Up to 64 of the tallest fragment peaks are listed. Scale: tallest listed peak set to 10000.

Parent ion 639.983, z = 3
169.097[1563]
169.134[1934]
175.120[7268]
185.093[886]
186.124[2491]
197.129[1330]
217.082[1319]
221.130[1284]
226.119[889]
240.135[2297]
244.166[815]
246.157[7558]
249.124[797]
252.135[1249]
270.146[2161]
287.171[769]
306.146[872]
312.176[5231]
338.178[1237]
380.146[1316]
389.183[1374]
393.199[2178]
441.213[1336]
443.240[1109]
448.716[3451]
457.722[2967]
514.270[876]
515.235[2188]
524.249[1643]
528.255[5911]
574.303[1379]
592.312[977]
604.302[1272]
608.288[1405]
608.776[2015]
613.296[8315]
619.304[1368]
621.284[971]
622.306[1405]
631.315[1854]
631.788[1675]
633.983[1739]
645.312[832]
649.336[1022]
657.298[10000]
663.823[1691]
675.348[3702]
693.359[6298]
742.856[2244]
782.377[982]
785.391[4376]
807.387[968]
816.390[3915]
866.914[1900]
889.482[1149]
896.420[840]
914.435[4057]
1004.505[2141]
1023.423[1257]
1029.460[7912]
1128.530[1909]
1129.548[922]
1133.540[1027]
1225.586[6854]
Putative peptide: (cam)-KTFGTTPVDEKESEHR
Match probability: 0.60
Close rivals: K(cam)TFGTTPVDEKESEHR (confidence 0.30)
The fragments leave the site open.
Interpreted peaks for the leading candidate:
ion	m/z
y1	175.120
y2	312.176
y4	528.255
y5	657.298
y6	785.391
y6++	393.199
y7	914.435
y7++	457.722
y8	1029.460
y8++	515.235
y9	1128.530
y10	1225.586
y10++	613.296
y11++	663.823
y13++	742.856
y14++	816.390
y15++	866.914
b1	186.124
b2	287.171
b5	592.312
b6	693.359
b8	889.482
b9	1004.505
b10	1133.540
y7-H2O	896.420
y7-H2O++	448.716
y14-H2O++	807.387
b2-NH3	270.146
b5-H2O	574.303
b6-H2O	675.348
b6-H2O++	338.178
precursor-H2O+++	633.983
internal PV-CO	169.134
internal PV	197.129
internal ES	217.082
internal TF-CO	221.130
internal TF	249.124
internal TFG	306.146

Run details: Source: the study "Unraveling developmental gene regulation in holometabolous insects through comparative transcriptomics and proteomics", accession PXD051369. The analysed material came from Bombyx mori. Enzyme: trypsin. Spectra were recorded on Orbitrap Exploris 480 using HCD fragmentation.